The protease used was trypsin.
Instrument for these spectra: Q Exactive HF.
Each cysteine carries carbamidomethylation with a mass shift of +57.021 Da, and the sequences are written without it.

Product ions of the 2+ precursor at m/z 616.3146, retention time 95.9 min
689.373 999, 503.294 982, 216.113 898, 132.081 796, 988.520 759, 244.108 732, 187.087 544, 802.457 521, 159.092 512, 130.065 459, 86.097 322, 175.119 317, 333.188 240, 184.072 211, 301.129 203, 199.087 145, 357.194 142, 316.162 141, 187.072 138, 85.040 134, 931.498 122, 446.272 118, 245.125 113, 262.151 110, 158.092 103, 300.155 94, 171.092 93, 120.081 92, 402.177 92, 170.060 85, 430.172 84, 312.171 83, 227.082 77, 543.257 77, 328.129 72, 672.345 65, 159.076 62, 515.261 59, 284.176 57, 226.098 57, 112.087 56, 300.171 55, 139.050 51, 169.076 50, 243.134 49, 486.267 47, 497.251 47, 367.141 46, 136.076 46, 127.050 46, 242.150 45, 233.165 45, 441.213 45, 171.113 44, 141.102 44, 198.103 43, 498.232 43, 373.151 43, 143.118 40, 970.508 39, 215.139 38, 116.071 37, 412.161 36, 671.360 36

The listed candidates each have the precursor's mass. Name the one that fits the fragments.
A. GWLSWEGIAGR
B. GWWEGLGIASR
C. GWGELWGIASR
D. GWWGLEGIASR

Candidate C: GWGELWGIASR. Matched b and y ions stand at 4 for A, 8 for B, 13 for C and 8 for D.

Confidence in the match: 99%
Identified fragments:
L/I immonium	86.097
R-NH3 immonium	112.087
int. GI-CO	143.118
y1-NH3	158.092
int. AS	159.076
W immonium	159.092
int. GI	171.113
y1	175.119
int. GE	187.072
int. EL-CO	215.139
a2	216.113
b2-H2O	226.098
int. GIA	242.150
int. EL	243.134
b2	244.108
y2-NH3	245.125
y2	262.151
int. GEL	300.155
int. LW	300.171
b3	301.129
y3-NH3	316.162
y3	333.188
int. LWG	357.194
int. WGE	373.151
a4	402.177
b4-H2O	412.161
b4	430.172
y4	446.272
y5-NH3	486.267
y5	503.294
a5	515.261
b5	543.257
y6-H2O	671.360
y6-NH3	672.345
y6	689.373
y7	802.457
y8	931.498
y9-H2O	970.508
y9	988.520